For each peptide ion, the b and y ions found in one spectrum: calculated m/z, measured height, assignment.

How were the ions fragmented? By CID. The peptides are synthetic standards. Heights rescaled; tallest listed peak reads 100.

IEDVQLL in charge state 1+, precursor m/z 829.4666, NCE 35
'358.16','5' (b3)
'373.24','7' (y3)
'457.23','7' (b4)
'472.31','4' (y4)
'585.29','38' (b5)
'587.34','3' (y5)
'698.37','100' (b6)
'716.38','2' (y6)

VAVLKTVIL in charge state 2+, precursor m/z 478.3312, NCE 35
'171.11','27' (b2)
'245.19','18' (y2)
'256.18','2' (b5(2+))
'270.18','20' (b3)
'356.24','2' (b7(2+))
'383.27','40' (b4)
'393.28','40' (y7(2+))
'412.78','32' (b8(2+))
'428.80','5' (y8(2+))
'445.30','5' (y4)
'511.36','5' (b5)
'573.40','27' (y5)
'612.41','5' (b6)
'686.48','50' (y6)
'711.48','32' (b7)
'785.55','92' (y7)
'824.56','100' (b8)
'856.59','5' (y8)

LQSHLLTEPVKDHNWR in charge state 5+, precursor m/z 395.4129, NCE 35
'233.62','2' (b4(2+))
'238.12','3' (y3(2+))
'242.15','6' (b2)
'290.17','2' (b5(2+))
'306.65','2' (y4(2+))
'351.19','37' (y8(3+))
'361.20','3' (y2)
'428.21','9' (y6(2+))
'461.75','100' (b8(2+))
'466.24','42' (b4)
'475.24','4' (y3)
'477.75','2' (y7(2+))
'500.27','6' (b13(3+))
'503.27','7' (y12(3+))
'510.28','2' (b9(2+))
'526.28','26' (y8(2+))
'548.96','2' (y13(3+))
'590.80','2' (y9(2+))
'612.30','1' (y4)
'641.32','7' (y10(2+))
'681.37','2' (b12(2+))

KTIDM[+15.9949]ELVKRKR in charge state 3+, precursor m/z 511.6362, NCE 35
'175.12','7' (y1)
'343.23','1' (b3)
'400.28','13' (y6(2+))
'458.26','11' (b4)
'459.32','8' (y3)
'464.81','2' (y7(2+))
'473.75','1' (b8(2+))
'538.32','21' (y8(2+))
'587.41','2' (y4)
'595.84','12' (y9(2+))
'615.85','2' (b10(2+))
'652.38','33' (y10(2+))
'679.89','7' (b11(2+))
'702.90','100' (y11(2+))
'734.34','2' (b6)

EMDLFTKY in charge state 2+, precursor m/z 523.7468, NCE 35
'182.08','64' (y1)
'261.09','6' (b2)
'279.65','3' (y4(2+))
'310.18','47' (y2)
'376.12','4' (b3)
'393.71','3' (y6(2+))
'411.22','84' (y3)
'433.21','31' (b7(2+))
'459.23','3' (y7(2+))
'489.20','6' (b4)
'558.29','100' (y4)
'636.27','7' (b5)
'671.38','9' (y5)
'737.32','16' (b6)
'786.40','21' (y6)
'865.41','43' (b7)

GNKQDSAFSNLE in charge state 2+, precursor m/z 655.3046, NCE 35
'261.14','15' (y2)
'300.17','2' (b3)
'315.65','2' (b6(2+))
'375.19','6' (y3)
'428.23','9' (b4)
'462.22','36' (y4)
'468.21','2' (b9(2+))
'525.24','7' (b10(2+))
'543.25','23' (b5)
'569.77','10' (y10(2+))
'581.78','100' (b11(2+))
'609.29','37' (y5)
'626.79','6' (y11(2+))
'630.28','14' (b6)
'680.33','10' (y6)
'701.32','30' (b7)
'767.36','15' (y7)
'848.39','63' (b8)
'882.38','8' (y8)
'935.42','15' (b9)
'1010.44','9' (y9)
'1049.46','17' (b10)
'1138.54','3' (y10)
'1162.55','7' (b11)

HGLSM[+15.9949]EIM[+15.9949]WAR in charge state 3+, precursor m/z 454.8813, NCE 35
'175.12','3' (y1)
'216.62','2' (y3(2+))
'246.16','4' (y2)
'271.62','4' (b5(2+))
'290.14','8' (y4(2+))
'336.14','19' (b6(2+))
'346.68','8' (y5(2+))
'392.69','54' (b7(2+))
'395.20','2' (b4)
'411.20','2' (y6(2+))
'432.24','23' (y3)
'466.20','12' (b8(2+))
'542.24','5' (b5)
'559.24','6' (b9(2+))
'579.27','100' (y4)
'584.78','2' (y9(2+))
'594.76','5' (b10(2+))
'671.28','43' (b6)
'692.35','4' (y5)
'784.37','6' (b7)
'821.40','2' (y6)
'931.40','2' (b8)